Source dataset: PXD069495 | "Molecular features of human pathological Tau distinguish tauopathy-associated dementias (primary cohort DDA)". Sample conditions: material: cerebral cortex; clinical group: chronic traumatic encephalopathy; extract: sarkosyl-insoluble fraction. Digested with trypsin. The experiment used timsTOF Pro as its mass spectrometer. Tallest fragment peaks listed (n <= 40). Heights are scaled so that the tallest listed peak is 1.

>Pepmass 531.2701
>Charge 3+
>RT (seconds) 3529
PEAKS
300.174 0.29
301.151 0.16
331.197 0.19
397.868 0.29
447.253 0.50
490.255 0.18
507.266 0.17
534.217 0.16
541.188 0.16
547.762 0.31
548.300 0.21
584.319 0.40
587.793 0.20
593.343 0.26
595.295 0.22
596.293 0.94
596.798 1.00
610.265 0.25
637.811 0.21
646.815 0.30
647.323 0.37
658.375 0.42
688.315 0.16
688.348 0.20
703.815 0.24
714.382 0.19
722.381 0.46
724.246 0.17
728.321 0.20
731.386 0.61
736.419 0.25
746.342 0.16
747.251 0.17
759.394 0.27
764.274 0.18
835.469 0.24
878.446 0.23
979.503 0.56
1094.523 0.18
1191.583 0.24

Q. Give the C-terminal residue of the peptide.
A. Lysine (K).

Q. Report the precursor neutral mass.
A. Computed: 1590.788 Da. Method: (m/z − 1.00728) × 3.

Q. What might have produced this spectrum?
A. IWTPDTFFHN[Deamidated]GKK - 0.85; else none of these - 0.15

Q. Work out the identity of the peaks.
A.
596.798 → y10²⁺ iso1
596.293 → y10²⁺
731.386 → y6
979.503 → y8
447.253 → y4
584.319 → y5
547.762 → y9²⁺
646.815 → y11²⁺
300.174 → b2
397.868 → y10³⁺
1191.583 → y10
878.446 → y7
595.295 → b5-H2O
637.811 → y11-H2O²⁺
1094.523 → y9
490.255 → y8²⁺
301.151 → int N[Deamidated]GK